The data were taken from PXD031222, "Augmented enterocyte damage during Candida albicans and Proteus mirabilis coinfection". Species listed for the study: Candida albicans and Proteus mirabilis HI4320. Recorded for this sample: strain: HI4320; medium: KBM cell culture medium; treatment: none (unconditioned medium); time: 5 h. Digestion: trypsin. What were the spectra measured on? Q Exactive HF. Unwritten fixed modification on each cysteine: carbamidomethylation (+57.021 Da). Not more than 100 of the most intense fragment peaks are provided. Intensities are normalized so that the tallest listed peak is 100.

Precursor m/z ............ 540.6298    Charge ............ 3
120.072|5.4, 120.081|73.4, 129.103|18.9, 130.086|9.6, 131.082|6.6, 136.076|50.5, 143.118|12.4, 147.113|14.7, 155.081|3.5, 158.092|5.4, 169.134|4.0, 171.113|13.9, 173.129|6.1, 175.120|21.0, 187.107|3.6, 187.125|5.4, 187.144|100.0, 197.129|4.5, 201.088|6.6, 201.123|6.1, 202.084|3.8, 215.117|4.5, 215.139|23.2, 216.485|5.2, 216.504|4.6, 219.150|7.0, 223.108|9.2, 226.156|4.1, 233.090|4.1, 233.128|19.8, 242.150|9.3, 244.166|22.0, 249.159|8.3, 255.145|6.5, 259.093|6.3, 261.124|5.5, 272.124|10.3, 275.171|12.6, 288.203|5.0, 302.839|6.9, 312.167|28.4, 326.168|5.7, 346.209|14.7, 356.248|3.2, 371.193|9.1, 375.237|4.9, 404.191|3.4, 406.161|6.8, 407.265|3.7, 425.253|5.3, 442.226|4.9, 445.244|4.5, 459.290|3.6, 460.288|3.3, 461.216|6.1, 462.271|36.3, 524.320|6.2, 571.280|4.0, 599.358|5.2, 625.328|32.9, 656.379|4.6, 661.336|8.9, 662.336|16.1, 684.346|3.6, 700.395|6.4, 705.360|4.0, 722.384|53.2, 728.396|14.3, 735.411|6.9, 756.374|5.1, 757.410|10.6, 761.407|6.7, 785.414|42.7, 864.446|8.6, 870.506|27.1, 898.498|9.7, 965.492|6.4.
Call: TLLRDEGIPYSSIR
Estimated confidence: 99%
Formula: C71H118N20O23
Monoisotopic mass: 1618.8679 Da
Precursor mass error: -0.2 ppm
Matched intensity: 53%
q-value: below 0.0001
From protein: Protein translocase subunit SecD (secD, B4EU15)
Organism: Proteus mirabilis
Residues whose order the peaks leave open: T1-L2, L3-D5
Ion assignments: 175.120 y1 | 288.203 y2 | 375.237 y3 | 462.271 y4 | 625.328 y5 | 722.384 y6 | 215.139 b2 | 599.358 b5 | 728.396 b6 | 785.414 b7 | 898.498 b8 | 158.092 y1-17 | 445.244 y4-17 | 705.360 y6-17 | 197.129 b2-18 | 187.144 a2 | 700.395 a6 | 870.506 a8 | 143.118 int GI-28 | 171.113 int GI | 173.129 int SI-28 | 201.123 int SI | 233.128 int PY-28 | 261.124 int PY | 136.076 Y immonium